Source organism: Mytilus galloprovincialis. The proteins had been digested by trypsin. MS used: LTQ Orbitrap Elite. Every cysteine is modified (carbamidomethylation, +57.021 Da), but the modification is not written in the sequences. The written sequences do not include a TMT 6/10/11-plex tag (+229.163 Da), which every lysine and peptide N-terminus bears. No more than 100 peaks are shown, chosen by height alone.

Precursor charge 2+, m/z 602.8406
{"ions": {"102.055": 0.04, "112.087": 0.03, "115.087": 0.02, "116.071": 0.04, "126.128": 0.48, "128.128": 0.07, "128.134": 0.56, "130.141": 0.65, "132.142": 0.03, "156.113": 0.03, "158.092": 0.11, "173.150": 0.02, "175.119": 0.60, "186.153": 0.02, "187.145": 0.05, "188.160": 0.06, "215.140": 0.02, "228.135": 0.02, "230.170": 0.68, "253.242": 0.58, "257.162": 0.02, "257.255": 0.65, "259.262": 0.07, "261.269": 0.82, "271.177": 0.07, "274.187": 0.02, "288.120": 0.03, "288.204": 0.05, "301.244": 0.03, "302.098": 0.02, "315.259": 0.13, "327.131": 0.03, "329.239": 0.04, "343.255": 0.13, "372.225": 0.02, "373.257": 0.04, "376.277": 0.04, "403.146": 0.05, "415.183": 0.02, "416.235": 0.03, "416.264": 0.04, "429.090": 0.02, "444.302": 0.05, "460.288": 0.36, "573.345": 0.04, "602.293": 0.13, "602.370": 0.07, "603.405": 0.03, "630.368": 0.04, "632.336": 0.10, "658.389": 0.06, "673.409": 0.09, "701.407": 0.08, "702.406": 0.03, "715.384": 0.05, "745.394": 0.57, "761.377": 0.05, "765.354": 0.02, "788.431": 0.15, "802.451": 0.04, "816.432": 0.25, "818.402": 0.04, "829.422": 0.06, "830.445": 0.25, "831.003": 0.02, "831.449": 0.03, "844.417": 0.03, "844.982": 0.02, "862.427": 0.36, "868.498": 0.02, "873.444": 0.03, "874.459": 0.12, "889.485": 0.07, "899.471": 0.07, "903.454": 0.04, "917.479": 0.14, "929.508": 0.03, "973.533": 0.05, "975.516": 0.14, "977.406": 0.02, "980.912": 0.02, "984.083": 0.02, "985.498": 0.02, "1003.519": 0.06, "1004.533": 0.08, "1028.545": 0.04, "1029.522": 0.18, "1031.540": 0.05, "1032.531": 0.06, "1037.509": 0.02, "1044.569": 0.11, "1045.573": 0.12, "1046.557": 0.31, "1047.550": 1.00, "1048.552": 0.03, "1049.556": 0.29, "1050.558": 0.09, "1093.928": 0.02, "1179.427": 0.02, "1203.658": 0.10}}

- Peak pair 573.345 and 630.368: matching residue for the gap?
  They sit 57.023 apart, and that matches glycine (G) (residue mass 57.021).

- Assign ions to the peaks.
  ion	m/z
y1	175.12
y2	288.20
y4	460.29
y6	632.34
y7	761.38
y8	862.43
b1	343.26
b2	444.30
b3	573.35
b4	630.37
b5	745.39
b6	816.43
b7	917.48
y1-17	158.09
y2-17	271.18
y3-17	372.23
y8-18	844.42
b7-18	899.47
a1	315.26
a4	602.37
a6	788.43
a7	889.49
int TEG	288.12
int EGD	302.10
int TEGD	403.15
imm E	102.06
imm R-17	112.09
whole tag	230.17
reporter	126.13
reporter	128.13
reporter	128.13
reporter	130.14

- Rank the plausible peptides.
  ITEGDATLR - 99%

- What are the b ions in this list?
  b1, b2, b3, b4, b5, b6 and b7.

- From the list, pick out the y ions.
  y1, y2, y4, y6, y7 and y8.

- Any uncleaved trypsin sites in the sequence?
  There are none.

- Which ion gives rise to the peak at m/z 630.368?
  Assignment for m/z 630.368: b4, i.e. the first 4 residues (ITEG), charge 1+.